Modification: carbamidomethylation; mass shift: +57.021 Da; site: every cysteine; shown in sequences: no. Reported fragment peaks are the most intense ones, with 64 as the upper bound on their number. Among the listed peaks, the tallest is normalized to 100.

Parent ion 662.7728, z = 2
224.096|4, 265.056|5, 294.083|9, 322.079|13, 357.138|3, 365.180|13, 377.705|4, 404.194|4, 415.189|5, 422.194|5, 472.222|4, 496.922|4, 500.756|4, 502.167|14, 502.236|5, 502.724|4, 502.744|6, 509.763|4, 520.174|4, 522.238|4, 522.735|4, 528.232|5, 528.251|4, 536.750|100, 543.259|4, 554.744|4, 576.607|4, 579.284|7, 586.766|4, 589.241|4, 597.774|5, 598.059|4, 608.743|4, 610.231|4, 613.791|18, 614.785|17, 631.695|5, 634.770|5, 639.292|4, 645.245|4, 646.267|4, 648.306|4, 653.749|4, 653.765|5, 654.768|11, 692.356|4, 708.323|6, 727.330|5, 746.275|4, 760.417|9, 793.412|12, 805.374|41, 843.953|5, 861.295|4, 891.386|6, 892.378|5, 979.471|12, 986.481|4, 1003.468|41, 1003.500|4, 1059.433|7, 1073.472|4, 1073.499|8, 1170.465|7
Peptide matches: {"GPS(+79.97)PTPEDVSMK": 0.99}
PTMs: phosphorylation on S3
Mass error: -8.1 ppm
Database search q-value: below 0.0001
Source protein: G2/mitotic-specific cyclin-B2 (CCNB2, O95067)
Protein's organism: Homo sapiens
Peak assignments: int(PS(+79.97)) (265.06); a_3 (294.08); b_3 (322.08); y_3 (365.18); b_5-H3PO4 (422.19); b_5-H2O (502.17); y_9++ (502.24); b_5 (520.17); y_10-H3PO4++ (536.75); y_5 (579.28); precursor-H3PO4++ (613.79); int(PTPEDV) (639.29); b_7-H3PO4 (648.31); precursor-H2O++ (653.77); y_6 (708.32); b_7 (746.28); y_7 (805.37); b_8 (861.30); y_9 (1003.47); y_10 (1170.47)

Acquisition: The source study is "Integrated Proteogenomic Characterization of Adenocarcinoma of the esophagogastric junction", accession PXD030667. Organism of origin: Homo sapiens. The proteins underwent trypsin digestion. Instrument = autoflex.